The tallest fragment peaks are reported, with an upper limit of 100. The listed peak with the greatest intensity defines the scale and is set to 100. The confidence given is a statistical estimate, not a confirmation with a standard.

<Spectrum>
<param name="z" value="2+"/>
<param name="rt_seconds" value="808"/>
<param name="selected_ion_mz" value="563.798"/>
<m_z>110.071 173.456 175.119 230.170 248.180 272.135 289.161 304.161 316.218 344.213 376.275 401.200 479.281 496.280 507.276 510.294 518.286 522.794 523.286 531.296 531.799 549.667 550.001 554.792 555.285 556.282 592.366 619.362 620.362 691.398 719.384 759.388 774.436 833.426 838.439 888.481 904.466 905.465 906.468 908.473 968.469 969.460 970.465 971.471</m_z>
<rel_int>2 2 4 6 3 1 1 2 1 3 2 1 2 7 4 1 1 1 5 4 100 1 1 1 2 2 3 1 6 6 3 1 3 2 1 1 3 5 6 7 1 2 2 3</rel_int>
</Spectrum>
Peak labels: 175.119: y_1; 230.170: whole tag; 272.135: y_2-NH3; 289.161: y_2; 316.218: a_1; 344.213: b_1; 479.281: a_2; 507.276: b_2; 531.799: p-CH4SO++; 554.792: p-H2O++; 555.285: p-NH3++; 592.366: a_3; 620.362: b_3; 691.398: b_4; 719.384: y_6-CH4SO; 774.436: b_5-CH4SO; 838.439: b_5; 888.481: b_6-CH4SO
Match: [TMT6plex]-NYIAM[Oxidation]NR
Assignment confidence: confident
Modified residues: a TMT 6/10/11-plex tag on the N-terminus and oxidation on M5
Formula: C45[13C]4H80N13[15N]O14S
Calculated mass: 1125.5804 Da
Backbone bonds with an ion: 6 of 6
Source protein: Cilia- and flagella-associated protein 77 (CFAP77, Q6ZQR2)
Protein positions: 155-161
Taxon: Homo sapiens
Order taken from the database: none

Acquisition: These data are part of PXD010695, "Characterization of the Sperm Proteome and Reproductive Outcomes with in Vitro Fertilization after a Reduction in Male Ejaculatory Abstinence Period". The biological material was derived from Homo sapiens. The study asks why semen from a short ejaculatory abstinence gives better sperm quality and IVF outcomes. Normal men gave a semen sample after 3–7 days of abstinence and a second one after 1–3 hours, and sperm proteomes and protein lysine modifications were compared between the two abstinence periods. Experimental condition: material: sperm from semen; clinical group: normal. Digested with trypsin. Data were collected with HCD fragmentation on Orbitrap Fusion.